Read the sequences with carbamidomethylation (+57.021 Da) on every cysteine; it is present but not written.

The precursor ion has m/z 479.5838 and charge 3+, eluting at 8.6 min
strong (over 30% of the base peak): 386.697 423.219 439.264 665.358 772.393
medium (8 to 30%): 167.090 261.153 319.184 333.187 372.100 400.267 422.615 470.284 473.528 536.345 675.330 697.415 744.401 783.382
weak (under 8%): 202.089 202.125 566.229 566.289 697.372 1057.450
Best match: NKPVPEPADDLNK, 0.90
Calculated monoisotopic mass: 1435.7307 Da
Precursor mass error: -0.8 ppm
Intensity explained: 57%
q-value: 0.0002
Precursor neutral mass: 1435.730 Da
Labelled peaks: 261.153 y2 +NK | 675.330 y6 | 772.393 y7 +P | 386.697 y7++ | 439.264 b4 | 665.358 b6 +PE | 333.187 b6++ | 744.401 b7-H2O

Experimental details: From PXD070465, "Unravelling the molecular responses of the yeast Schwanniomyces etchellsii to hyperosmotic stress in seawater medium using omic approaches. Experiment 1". Sample details: organism: Schwanniomyces etchellsii; strain: CECT 11406; material: yeast cells. Proteins were cut into peptides with trypsin. For these measurements the instrument was TripleTOF 6600+.